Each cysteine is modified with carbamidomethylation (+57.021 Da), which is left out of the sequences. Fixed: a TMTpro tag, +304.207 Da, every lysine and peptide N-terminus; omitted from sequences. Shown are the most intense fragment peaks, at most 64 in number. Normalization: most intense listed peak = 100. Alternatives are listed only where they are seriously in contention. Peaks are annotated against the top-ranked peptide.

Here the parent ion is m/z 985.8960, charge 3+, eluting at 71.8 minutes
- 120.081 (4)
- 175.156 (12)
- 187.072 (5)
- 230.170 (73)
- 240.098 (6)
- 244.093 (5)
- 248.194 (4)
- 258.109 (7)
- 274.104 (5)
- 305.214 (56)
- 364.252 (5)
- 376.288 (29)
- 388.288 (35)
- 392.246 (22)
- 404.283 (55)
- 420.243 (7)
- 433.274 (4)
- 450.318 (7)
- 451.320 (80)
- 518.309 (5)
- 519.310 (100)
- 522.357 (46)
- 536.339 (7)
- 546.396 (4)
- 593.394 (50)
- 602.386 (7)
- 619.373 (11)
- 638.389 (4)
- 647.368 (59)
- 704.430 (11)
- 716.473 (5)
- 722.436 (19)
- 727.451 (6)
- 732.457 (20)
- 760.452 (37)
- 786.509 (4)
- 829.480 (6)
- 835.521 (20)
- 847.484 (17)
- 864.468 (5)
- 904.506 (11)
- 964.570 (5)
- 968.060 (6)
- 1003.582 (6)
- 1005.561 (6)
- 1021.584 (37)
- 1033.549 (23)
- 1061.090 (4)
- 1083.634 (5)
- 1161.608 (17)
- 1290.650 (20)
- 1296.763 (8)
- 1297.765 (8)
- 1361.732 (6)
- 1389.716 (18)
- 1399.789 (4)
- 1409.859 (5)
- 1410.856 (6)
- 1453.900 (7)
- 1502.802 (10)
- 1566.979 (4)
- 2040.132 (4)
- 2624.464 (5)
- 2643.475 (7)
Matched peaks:
| m/z | ion |
|---|---|
| 187.072 | internal GE |
| 240.098 | internal EQ-H2O |
| 244.093 | internal DQ |
| 258.109 | internal EQ |
| 274.104 | internal SGE |
| 305.214 | cleaved tag |
| 376.288 | a1 |
| 404.283 | b1 |
| 451.320 | y1 |
| 519.310 | b2 |
| 522.357 | y2 |
| 546.396 | internal LK |
| 593.394 | y3 |
| 619.373 | a3 |
| 647.368 | b3 |
| 704.430 | y4-H2O |
| 722.436 | y4 |
| 727.451 | y8 2+ |
| 732.457 | a4 |
| 760.452 | b4 |
| 829.480 | b5-H2O |
| 835.521 | y5 |
| 847.484 | b5 |
| 904.506 | b6 |
| 964.570 | y6 |
| 968.060 | b12 2+ |
| 1003.582 | y7-H2O |
| 1021.584 | y7 |
| 1033.549 | b7 |
| 1061.090 | b14 2+ |
| 1161.608 | b8 |
| 1290.650 | b9 |
| 1389.716 | b10 |
| 1453.900 | y8 |
| 1502.802 | b11 |
| 1566.979 | y9 |
Possible peptides:
#1 VDQLSGEQEVLKGELEAAK: very high
Modifications: only the fixed ones
Calculated monoisotopic mass: 2954.6746 Da
Precursor mass error: -2.9 ppm
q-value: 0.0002
Neutral mass: 2954.666 Da
Residues the ladder does not order: none

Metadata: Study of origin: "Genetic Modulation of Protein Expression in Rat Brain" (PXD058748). Sample organism: Rattus norvegicus. Sample details: material: whole brain. Protease used: trypsin. Data were collected with HCD fragmentation on Orbitrap Fusion.